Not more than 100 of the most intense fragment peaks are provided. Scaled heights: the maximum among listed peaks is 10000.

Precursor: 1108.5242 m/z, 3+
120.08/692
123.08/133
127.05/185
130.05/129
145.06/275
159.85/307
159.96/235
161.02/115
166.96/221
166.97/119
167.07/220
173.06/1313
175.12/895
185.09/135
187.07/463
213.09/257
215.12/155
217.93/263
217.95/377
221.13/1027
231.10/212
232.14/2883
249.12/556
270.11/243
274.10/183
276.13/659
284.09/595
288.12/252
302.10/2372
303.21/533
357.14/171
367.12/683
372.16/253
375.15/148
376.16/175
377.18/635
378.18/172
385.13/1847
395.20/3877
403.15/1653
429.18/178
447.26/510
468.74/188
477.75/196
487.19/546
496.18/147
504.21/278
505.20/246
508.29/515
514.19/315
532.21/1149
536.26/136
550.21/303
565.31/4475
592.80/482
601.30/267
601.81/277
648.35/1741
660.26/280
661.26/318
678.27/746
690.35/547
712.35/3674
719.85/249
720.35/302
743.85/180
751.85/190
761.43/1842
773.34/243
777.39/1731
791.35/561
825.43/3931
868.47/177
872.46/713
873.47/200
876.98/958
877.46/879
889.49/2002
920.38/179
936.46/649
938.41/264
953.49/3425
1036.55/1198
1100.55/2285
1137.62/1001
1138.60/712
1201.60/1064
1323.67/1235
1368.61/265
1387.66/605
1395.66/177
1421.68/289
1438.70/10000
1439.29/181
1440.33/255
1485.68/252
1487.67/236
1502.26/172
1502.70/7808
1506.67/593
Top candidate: TDYDNFLM(+15.99)AHLINEKDGETFQLM(+15.99)GLYGR
How sure: 0.90
Other possibilities: n/a
Mods: oxidation on M8 and oxidation on M23
Chemical formula: C146H219N37O48S2
Theoretical neutral mass: 3322.5275 Da
Precursor mass error: +7.0 ppm
Backbone bonds with an ion: 12 of 27
Measured neutral mass: 3322.551 Da
Fragment ions: imm F (120.08) | internal-DG-CO (145.06) | internal-DG (173.06) | y1 (175.12) | internal-GE (187.07) | internal-ET-H2O (213.09) | y2-NH3 (215.12) | internal-TF-CO (221.13) | internal-ET (231.10) | y2 (232.14) | internal-TF (249.12) | internal-GET-H2O (270.11) | internal-FQ (276.13) | internal-DGE-H2O (284.09) | internal-GET (288.12) | internal-DGE (302.10) | internal-TFQ (377.18) | y3-NH3 (378.18) | y3 (395.20) | internal-DGET (403.15) | y8-NH3(2+) (468.74) | y4 (508.29) | internal-FQLM(+15.99) (536.26) | y5 (565.31) | y10-NH3(2+) (592.80) | y10(2+) (601.30) | y6-CH4SO (648.35) | y6 (712.35) | y13-CH4SO(2+) (719.85) | y13-CH4SO(2+)+i (720.35) | y13(2+) (751.85) | y7-CH4SO (761.43) | y7 (825.43) | y8-CH4SO (889.49) | y8-NH3 (936.46) | y8 (953.49) | y9-CH4SO (1036.55) | y9 (1100.55) | y10 (1201.60) | y12-CH4SO (1323.67) | y12 (1387.66) | y13-CH4SO (1438.70) | y13-NH3 (1485.68) | y13 (1502.70)

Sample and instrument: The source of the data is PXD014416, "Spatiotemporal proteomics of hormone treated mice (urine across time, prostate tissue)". Organism: Mus musculus. Sample details: material: urine; treatment: untreated (before hormone pellet); time: 0 weeks. Proteins were proteolysed with trypsin. Instrument = Q Exactive; fragmentation = HCD.